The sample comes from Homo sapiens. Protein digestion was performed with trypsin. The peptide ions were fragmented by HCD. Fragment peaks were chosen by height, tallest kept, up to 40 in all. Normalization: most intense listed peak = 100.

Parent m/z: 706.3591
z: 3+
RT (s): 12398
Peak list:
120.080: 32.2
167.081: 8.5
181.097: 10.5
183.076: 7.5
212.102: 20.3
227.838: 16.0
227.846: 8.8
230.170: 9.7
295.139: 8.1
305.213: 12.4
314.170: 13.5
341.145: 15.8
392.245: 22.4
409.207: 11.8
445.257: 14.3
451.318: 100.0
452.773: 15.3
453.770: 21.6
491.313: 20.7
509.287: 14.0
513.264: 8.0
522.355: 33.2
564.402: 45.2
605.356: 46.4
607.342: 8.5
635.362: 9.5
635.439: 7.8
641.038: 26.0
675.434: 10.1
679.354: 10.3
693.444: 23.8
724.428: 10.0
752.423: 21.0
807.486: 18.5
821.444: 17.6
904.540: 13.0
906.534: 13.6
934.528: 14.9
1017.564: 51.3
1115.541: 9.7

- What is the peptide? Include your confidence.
  (+304.21)-SVNFS(+79.97)LT(+79.97)PNEIK(+304.21)
Confidence: secure, 99%
Alternative assignments: nothing close

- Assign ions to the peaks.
  imm. F 120.080
int(PN) 212.102
cleaved tag 305.213
int(PNE) 341.145
b1 392.245
y1 451.318
y5^2 452.773
b2 491.313
y2 564.402
b3 605.356
y3-H2O 675.434
y3 693.444
a4 724.428
b4 752.423
y4 807.486
b5-H3PO4 821.444
y5 904.540
b6-H3PO4 934.528
b7-H3PO4 1115.541

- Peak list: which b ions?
  b1, b2, b3 and b4.

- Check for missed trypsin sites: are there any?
  Zero.

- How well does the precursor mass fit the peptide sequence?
  Calc. m/z 706.3574, error +2.4 ppm.

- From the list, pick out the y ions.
  y1, y2, y3, y4 and y5.